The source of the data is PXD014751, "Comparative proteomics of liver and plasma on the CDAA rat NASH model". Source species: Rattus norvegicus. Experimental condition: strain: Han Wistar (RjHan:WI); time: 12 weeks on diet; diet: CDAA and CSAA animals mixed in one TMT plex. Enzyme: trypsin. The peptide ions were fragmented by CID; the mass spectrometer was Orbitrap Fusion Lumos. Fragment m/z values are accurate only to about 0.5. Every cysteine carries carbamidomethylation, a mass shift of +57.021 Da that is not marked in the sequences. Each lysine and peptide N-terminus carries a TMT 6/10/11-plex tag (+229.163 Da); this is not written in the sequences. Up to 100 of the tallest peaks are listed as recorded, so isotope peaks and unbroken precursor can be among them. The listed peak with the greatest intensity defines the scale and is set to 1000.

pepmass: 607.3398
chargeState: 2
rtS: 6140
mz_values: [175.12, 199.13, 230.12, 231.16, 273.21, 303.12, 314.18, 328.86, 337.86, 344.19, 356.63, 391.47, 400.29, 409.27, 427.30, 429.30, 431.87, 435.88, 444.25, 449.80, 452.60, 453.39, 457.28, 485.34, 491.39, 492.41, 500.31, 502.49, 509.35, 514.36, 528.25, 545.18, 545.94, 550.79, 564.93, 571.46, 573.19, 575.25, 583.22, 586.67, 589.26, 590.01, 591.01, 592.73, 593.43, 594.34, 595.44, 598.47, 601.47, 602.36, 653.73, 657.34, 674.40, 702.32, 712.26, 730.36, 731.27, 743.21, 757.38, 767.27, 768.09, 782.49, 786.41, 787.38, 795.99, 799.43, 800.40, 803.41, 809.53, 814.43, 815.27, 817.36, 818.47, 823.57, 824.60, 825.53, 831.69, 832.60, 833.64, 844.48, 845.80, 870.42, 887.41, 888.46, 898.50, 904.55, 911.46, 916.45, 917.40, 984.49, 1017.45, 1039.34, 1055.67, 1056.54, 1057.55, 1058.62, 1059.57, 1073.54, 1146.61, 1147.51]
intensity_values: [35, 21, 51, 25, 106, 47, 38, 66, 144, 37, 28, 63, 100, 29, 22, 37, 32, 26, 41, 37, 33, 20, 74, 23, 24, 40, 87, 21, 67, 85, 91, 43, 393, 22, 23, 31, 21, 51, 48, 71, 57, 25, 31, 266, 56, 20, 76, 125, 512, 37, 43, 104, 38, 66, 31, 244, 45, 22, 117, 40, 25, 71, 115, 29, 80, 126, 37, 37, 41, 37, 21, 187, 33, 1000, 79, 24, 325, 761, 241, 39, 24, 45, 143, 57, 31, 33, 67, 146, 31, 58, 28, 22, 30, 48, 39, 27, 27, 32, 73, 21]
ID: NLPVEEAGR [good, 90%]
Modified residues: only the fixed ones | Chemical formula: C49[13C]4H89N14[15N]O17 | Monoisotopic mass: 1212.6665 Da | Precursor mass error: -1.2 ppm | Matched intensity: 8% | Backbone bonds with an ion: 5 of 8 | Measured neutral mass: 1212.665 Da | Stretches of unproven order: P3-E5, A7-G8
Identified fragments: 175.12 -> y1+, 303.12 -> y3+, 344.19 -> b1+, 429.30 -> a2+, 457.28 -> b2+, 598.47 -> parent-H2O++, 757.38 -> y7+, 782.49 -> b5+, 870.42 -> y8+, 911.46 -> b6+